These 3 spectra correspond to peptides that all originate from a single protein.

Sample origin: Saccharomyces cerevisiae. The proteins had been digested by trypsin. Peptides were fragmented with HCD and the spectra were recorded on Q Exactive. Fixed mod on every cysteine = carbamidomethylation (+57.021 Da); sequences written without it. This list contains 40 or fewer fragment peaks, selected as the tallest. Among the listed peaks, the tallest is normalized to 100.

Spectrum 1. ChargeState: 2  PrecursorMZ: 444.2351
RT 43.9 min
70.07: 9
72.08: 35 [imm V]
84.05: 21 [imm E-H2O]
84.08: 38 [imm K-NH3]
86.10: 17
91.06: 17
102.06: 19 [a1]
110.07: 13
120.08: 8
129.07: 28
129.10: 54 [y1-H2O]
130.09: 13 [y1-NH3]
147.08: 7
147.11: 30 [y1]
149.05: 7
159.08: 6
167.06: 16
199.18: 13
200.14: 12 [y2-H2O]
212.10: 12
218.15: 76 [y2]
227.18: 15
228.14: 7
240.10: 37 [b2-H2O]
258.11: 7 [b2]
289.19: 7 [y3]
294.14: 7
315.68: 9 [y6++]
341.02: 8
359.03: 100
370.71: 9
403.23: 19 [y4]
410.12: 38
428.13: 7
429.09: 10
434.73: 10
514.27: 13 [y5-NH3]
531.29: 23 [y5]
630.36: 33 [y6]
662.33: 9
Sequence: EQVQNAAK (0.99)

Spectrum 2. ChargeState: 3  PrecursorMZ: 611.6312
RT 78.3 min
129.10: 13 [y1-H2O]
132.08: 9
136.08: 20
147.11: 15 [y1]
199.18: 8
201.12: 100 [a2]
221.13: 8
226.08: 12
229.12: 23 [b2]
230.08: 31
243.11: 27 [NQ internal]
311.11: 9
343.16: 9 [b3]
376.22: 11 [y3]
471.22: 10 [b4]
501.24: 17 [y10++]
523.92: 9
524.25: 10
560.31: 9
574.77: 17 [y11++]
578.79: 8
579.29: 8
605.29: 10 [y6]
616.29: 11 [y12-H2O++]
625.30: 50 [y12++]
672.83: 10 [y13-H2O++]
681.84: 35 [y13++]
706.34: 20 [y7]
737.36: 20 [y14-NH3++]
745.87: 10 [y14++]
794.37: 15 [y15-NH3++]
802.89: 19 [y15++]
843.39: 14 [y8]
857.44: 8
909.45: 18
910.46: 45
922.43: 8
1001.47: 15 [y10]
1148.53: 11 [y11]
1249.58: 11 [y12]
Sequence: DLNQLTFSAHTGGDTQK (0.99)

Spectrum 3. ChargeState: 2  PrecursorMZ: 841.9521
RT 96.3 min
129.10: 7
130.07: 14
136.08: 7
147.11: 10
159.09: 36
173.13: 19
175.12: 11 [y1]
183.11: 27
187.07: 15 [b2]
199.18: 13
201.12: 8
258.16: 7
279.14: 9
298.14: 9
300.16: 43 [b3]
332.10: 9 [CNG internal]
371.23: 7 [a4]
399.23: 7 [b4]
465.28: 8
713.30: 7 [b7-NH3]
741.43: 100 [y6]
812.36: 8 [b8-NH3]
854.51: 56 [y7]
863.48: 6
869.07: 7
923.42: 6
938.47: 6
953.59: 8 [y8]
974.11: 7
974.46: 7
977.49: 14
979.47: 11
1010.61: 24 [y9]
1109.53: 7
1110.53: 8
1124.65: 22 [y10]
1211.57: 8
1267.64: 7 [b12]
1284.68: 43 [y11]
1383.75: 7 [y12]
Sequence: GELVCNGVLPIDQLR (0.99)

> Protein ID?
Large subunit GTPase 1 (LSG1, P53145).

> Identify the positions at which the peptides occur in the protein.
GELVCNGVLPIDQLR (401-415), EQVQNAAK (535-542), DLNQLTFSAHTGGDTQK (554-570).

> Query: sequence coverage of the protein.
A total of 40 of 640 residues (6%).